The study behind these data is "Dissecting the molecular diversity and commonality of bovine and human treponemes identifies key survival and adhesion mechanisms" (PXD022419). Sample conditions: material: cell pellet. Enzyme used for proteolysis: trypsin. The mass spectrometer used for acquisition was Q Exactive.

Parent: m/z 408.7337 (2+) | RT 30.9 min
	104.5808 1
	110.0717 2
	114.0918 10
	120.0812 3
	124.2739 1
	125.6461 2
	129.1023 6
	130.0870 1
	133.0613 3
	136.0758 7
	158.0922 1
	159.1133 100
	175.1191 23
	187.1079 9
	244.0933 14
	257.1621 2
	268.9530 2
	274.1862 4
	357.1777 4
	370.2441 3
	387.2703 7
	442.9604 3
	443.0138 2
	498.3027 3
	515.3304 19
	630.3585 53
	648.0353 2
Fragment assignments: 158.0922 y1-17, 159.1133 a2, 175.1191 y1, 187.1079 b2, 244.0933 DQ internal, 257.1621 y2-17, 274.1862 y2, 357.1777 DQL internal, 370.2441 y3-17, 387.2703 y3, 498.3027 y4-17, 515.3304 y4, 630.3585 y5
Rank 1: SVDQLVR, confident, 99%
Mods: none; Molecular formula: C34H61N11O12; Theoretical neutral mass: 815.4501 Da; Precursor error: +3.3 ppm; Explained intensity: 84%; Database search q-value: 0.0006; Measured neutral mass: 815.453 Da; Order taken from the database: S1-V2